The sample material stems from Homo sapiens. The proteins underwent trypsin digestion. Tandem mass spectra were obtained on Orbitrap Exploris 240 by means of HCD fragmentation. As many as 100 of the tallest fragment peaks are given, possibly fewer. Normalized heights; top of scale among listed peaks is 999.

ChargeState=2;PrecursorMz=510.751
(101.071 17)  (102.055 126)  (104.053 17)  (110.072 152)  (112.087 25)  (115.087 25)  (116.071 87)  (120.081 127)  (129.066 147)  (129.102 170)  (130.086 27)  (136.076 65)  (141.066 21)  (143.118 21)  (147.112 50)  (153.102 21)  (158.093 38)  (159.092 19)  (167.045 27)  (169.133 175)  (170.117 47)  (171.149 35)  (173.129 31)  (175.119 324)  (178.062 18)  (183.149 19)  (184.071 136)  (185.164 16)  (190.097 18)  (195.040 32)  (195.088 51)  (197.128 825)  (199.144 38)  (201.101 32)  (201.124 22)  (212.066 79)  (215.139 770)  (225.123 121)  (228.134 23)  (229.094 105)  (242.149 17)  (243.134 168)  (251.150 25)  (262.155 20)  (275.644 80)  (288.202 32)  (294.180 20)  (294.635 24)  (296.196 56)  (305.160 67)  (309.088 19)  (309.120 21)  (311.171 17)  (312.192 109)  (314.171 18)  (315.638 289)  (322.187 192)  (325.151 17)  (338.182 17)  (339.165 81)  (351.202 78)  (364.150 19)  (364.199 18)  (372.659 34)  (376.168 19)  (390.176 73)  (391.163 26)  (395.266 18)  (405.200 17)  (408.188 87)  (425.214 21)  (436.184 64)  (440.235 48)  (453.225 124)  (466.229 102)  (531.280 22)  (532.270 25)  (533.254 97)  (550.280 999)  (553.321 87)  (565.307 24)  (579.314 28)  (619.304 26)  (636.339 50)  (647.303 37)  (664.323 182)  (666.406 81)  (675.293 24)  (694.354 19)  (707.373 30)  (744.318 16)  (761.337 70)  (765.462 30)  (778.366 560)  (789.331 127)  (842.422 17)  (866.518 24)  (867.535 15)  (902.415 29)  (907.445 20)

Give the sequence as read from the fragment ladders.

Charge 2+ and m/z 510.751 put the neutral mass of the precursor at 1019.487 Da.

The y ions, taken from the C-terminus, build up from water plus a proton (19.018):
y1 175.119: +156.101 = R
y2 322.187: +147.068 = F
y3 453.225: +131.038 = M
y4 550.280: +97.055 = P
y5 664.323: +114.043 = N
y6 778.366: +114.043 = N
How far from the last y ion to MH+? 242.13 = possibly E + L/I, or K + N

Partial sequence: [gap 242.13]NNPMFR.

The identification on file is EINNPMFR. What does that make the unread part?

EI accounts for the 242.13 gap (calc. 242.127).
Peptide mass: 1019.486 Da (calculated).

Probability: 0.99
Ions assigned: y_1 (175.119) | y_2 (322.187) | y_3 (453.225) | y_4 (550.280) | y_4^2 (275.644) | y_5 (664.323) | y_6 (778.366) | b_2 (243.134) | y_1-NH3 (158.093) | y_2-NH3 (305.160) | y_4-H2O (532.270) | y_4-NH3 (533.254) | y_5-NH3 (647.303) | y_6-NH3 (761.337) | b_2-H2O (225.123) | b_3-H2O (339.165) | a_1 (102.055) | a_2 (215.139) | internal IN (228.134) | internal NN (229.094) | internal PMF (376.168) | imm. M (104.053) | imm. R-NH3 (112.087) | imm. F (120.081)